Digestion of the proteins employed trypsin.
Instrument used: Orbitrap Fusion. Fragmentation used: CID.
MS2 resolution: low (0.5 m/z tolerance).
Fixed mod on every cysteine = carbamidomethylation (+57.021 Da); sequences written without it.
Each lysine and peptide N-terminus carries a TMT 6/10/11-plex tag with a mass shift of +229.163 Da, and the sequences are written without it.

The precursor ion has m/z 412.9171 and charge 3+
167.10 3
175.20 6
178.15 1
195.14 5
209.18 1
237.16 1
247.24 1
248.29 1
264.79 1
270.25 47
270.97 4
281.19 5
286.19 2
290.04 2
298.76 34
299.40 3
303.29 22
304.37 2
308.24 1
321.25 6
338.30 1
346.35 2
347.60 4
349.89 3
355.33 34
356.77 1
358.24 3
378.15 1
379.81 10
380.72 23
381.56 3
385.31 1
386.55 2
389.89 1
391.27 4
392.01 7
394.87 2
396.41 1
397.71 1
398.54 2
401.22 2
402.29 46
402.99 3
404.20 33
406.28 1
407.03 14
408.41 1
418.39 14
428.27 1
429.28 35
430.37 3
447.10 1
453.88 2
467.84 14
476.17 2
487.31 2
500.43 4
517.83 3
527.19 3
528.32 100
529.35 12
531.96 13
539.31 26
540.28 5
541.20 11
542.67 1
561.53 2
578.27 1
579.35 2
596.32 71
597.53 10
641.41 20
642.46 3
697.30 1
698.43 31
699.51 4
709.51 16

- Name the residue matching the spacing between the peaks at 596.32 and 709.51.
  A residue mass of 113.08, that of leucine or isoleucine (L/I), matches the observed gap of 113.19.

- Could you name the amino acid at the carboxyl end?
  Arginine (R).

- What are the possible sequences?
  GAAVLGHVQR
Chance of being right: 0.99

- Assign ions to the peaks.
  {"175.20": "y1", "270.25": "y7^3 or y4^2", "286.19": "y2-17", "298.76": "y5^2", "303.29": "y2", "321.25": "b5^2", "355.33": "y6^2", "358.24": "b2", "401.22": "a3", "402.29": "y3", "407.03": "precursor-18^3", "418.39": "b7^2", "429.28": "b3", "430.37": "b3 M+1", "467.84": "b8^2", "528.32": "b4", "529.35": "b4 M+1", "531.96": "b9^2", "539.31": "y4", "540.28": "y4 M+1", "596.32": "y5", "641.41": "b5", "642.46": "b5 M+1", "698.43": "b6", "699.51": "b6 M+1", "709.51": "y6"}

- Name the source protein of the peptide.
  Methyltransferase domain-containing protein (PAPYR_4292, A0ABQ8UNI1), residues 138 to 147.

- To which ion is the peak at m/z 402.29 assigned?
  The peak at m/z 402.29 is assigned to y3, which represents the last 3 residues (VQR), charge 1+.